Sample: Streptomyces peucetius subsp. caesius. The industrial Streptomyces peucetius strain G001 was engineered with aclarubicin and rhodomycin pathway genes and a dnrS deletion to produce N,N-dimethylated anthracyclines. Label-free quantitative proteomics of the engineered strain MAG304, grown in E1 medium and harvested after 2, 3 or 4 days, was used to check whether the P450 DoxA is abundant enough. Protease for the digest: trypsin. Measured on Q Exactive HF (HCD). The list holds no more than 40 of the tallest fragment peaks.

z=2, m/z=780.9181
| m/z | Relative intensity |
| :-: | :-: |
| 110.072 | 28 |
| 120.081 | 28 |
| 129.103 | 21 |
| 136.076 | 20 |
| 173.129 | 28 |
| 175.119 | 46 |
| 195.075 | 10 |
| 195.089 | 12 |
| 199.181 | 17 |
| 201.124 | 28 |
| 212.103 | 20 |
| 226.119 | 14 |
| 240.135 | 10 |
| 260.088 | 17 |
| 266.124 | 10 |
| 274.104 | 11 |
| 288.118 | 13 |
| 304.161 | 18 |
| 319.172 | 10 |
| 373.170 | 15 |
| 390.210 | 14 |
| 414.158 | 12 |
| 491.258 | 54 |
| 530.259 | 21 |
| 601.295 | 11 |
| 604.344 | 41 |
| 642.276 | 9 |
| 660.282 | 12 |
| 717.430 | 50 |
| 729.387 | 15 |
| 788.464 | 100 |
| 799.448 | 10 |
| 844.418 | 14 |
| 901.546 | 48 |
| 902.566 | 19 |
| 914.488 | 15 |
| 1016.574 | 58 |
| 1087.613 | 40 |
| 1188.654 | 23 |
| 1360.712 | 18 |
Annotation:
175.119 → y1 +R
319.172 → y3 +SG
390.210 → y4 +A
491.258 → y5 +T
604.344 → y6 +I
717.430 → y7 +L
788.464 → y8 +A
901.546 → y9 +I
1016.574 → y10 +D
1087.613 → y11 +A
1188.654 → y12 +T
1360.712 → y14 +GD
201.124 → b2 +LS
373.170 → b4 +GD
660.282 → b7 +TAD
844.418 → b9 +IA
240.135 → b3-H2O
642.276 → b7-H2O
173.129 → a2
260.088 → internal SGD
274.104 → internal GDT
288.118 → internal DTA
Top candidate: LSGDTADIALITASGR - 99%
Mods: none
Chemical formula: C65H113N19O25
Precursor mass error: +3.9 ppm
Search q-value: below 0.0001
Observed mass: 1559.822 Da
Order not shown by the fragments: L1-S2, G3-D4, S14-G15